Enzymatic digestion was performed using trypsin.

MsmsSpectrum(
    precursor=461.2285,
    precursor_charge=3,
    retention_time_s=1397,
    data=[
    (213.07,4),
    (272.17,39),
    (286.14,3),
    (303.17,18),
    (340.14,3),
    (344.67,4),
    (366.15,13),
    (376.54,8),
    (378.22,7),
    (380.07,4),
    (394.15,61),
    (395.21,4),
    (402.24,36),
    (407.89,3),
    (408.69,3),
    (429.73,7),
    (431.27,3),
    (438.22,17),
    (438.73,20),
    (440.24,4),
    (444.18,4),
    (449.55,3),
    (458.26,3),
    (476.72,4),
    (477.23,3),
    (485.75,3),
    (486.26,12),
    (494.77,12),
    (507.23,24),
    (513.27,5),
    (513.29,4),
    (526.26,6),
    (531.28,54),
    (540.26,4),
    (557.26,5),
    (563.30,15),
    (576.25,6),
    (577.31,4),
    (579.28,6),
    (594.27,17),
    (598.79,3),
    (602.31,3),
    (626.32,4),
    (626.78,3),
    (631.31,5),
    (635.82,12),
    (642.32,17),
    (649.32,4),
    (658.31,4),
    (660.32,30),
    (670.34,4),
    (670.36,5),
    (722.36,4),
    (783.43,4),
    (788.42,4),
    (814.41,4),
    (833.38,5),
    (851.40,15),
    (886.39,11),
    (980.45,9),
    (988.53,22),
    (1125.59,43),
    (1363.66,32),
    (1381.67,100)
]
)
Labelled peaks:
286.14  y2-NH3
303.17  y2
366.15  a3
394.15  b3
402.24  y3
429.73  y7-NH3++
438.22  y7++
458.26  LSKE internal
486.26  y8-NH3++
494.77  y8++
507.23  b4
513.27  y4-H2O
531.28  y4
540.26  b9++
563.30  y9++
576.25  b5-H2O
594.27  b5
642.32  y5-H2O
660.32  y5
722.36  b6
788.42  y6
833.38  b7-H2O
851.40  b7
980.45  b8
988.53  y8
1125.59  y9
1381.67  parent
First choice: C(+39.99)LHLSKEEVQR
Confidence: more likely than not, 75%
Competing matches: none in contention
Precursor neutral mass: 1380.664 Da